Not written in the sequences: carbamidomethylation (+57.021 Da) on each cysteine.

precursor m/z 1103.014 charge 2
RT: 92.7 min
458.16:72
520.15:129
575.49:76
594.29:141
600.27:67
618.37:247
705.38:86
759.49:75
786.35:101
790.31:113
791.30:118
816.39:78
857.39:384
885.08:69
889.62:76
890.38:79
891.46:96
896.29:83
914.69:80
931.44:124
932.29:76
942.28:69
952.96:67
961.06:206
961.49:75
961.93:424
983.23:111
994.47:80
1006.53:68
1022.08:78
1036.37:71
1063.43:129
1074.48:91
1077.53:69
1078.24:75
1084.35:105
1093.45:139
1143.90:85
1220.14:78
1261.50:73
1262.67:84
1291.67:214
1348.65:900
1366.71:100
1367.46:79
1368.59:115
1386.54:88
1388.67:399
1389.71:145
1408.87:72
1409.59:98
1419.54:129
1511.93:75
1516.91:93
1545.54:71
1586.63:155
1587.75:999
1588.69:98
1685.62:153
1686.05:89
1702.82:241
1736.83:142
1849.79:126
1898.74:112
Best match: AAAAAFDPAAGPTMDEVVNVCK [very high, 99%]
Cleavages seen: 11 of 21
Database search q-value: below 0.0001
Peak identities: 520.15 [y4] | 600.27 [b7-H2O] | 618.37 [b7] | 786.35 [b9] | 857.39 [b10] | 896.29 [b11-H2O] | 961.06 [y18^2] | 994.47 [b12-NH3] | 1093.45 [y9] | 1291.67 [y11] | 1348.65 [y12] | 1419.54 [y13] | 1586.63 [b17] | 1587.75 [y15] | 1588.69 [y15 M+1] | 1685.62 [b18 or y16-NH3] | 1702.82 [y16] | 1849.79 [y17] | 1898.74 [b20]

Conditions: The sample originates from Prymnesium parvum. Conditions of this sample: strain: 12B1; material: lyophilized cell pellet; extract: tryptic peptides (urea/SDS lysate). Protein cleavage by trypsin. Measured on Orbitrap Fusion (CID). Low-resolution MS/MS; allow 0.5 m/z on fragment masses.